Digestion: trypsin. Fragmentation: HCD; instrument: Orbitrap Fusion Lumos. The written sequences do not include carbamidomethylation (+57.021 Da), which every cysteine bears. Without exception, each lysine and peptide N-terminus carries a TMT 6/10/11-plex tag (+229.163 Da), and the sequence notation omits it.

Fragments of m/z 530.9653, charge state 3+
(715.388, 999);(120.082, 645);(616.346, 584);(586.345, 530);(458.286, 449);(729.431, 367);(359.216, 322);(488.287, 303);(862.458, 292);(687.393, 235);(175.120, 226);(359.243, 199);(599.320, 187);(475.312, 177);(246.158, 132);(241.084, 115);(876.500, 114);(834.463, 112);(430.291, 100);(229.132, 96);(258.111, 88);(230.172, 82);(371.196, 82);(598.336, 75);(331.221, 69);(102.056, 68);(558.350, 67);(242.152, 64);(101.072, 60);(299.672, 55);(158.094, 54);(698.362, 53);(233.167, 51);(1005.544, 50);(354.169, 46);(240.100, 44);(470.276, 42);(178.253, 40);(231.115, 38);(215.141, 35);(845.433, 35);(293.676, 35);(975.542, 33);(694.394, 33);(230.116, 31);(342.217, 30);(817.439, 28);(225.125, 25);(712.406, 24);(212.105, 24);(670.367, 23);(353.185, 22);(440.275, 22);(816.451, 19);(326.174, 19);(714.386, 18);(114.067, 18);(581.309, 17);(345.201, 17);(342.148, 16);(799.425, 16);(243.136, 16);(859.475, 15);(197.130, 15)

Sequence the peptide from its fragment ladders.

The 3+ precursor at m/z 530.9653 corresponds to a neutral mass of 1589.874 Da.

From a start of water plus a proton (19.018), the y ions read from the C-terminal end:
y1 175.120: +156.102 = R
y2 246.158: +71.038 = A
y3 359.243: +113.085 = L/I
y4 488.287: +129.044 = E
y5 616.346: +128.059 = Q
y6 729.431: +113.085 = L/I
y7 876.500: +147.069 = F
y8 1005.544: +129.044 = E
From the end of the y ladder to the whole peptide (MH+): 585.34 = a gap (residues unknown)

b ions in order from the N-terminus, measured from a proton (1.007):
b1 359.216: +358.209 = E with the terminal +229.16
b2 458.286: +99.070 = V
b3 586.345: +128.059 = Q
b4 715.388: +129.043 = E
b5 862.458: +147.070 = F
b6 975.542: +113.084 = L/I

The peptide assignment is EVQEFLQEIAR, for which the calculated mass is 1589.862 Da. Caveat: nothing in these steps tells L from I.

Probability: 99%
Explained peaks: {"101.072": "imm(Q)", "102.056": "imm(E)", "120.082": "imm(F)", "158.094": "y1-NH3", "175.120": "y1", "215.141": "int. EI-CO", "225.125": "int. EI-H2O", "229.132": "y2-NH3", "230.116": "int. QE-CO", "230.172": "intact tag", "240.100": "int. QE-H2O", "242.152": "int. LQ", "243.136": "int. EI", "246.158": "y2", "258.111": "int. QE", "299.672": "y5-H2O^2", "331.221": "a1", "342.217": "y3-NH3", "353.185": "int. LQE-H2O", "359.216": "b1", "359.243": "y3", "371.196": "int. LQE", "430.291": "a2", "440.275": "b2-H2O", "458.286": "b2", "470.276": "y4-H2O", "488.287": "y4", "558.350": "a3", "586.345": "b3", "598.336": "y5-H2O", "599.320": "y5-NH3", "616.346": "y5", "687.393": "a4", "698.362": "b4-NH3", "712.406": "y6-NH3", "715.388": "b4", "729.431": "y6", "834.463": "a5", "845.433": "b5-NH3", "859.475": "y7-NH3", "862.458": "b5", "876.500": "y7", "975.542": "b6", "1005.544": "y8"}